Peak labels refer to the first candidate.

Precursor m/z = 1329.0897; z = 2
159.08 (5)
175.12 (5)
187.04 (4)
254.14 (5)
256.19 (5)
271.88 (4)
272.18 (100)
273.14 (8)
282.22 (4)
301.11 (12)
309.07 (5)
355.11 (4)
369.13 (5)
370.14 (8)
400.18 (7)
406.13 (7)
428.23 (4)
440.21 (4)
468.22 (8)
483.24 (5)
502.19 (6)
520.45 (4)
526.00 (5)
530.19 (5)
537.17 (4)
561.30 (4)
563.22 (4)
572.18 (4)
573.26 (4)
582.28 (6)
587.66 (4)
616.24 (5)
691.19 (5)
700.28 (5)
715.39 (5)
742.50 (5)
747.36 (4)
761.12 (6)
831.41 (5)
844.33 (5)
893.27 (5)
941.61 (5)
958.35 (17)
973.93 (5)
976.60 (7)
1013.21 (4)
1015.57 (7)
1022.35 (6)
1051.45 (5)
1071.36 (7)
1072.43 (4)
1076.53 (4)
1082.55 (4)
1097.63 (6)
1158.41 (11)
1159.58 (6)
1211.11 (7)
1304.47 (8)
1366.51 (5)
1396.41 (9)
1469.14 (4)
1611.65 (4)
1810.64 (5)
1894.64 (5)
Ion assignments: {"y1+ +R": 175.12, "y2+ +P": 272.18, "y4+ +DD": 502.19, "y5+ +N": 616.24, "y7+ +NN": 844.33, "y8+ +N": 958.35, "y9+ +I": 1071.36, "y10+ +S": 1158.41, "b2+ +DA": 187.04, "b3+ +N": 301.11, "b4+ +V": 400.18, "b7+ +SLF": 747.36, "y2-H2O+": 254.14, "y3-H2O+": 369.13, "y3-NH3+": 370.14, "y11-NH3+": 1304.47, "b6-H2O+": 582.28, "b8-NH3+": 831.41, "a2+": 159.08, "a6+": 572.18, "y9+ isotope": 1072.43, "y10+ isotope": 1159.58}
Proposed peptides: {"DANVSLFTGDTNTYSINNNNDDPR": "confident"}
PTMs: none | Elemental formula: C109H165N33O45 | Calculated mass: 2656.1637 Da | Mass error: +0.4 ppm | Bonds covered: 12 of 23 | From protein: Peptidase-like (Tery_0783, Q117X1) | Residues: 118-141 | Species: Trichodesmium erythraeum | Residues whose order the peaks leave open: D1-A2, S5-F7, T8-Y14

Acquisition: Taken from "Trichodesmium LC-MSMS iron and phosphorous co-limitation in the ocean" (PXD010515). The specimen is from Trichodesmium erythraeum IMS101. Sample details: strain: IMS101. The peptides result from digestion with trypsin. Instrument used: Orbitrap Fusion. Fragment m/z values are accurate only to about 0.5.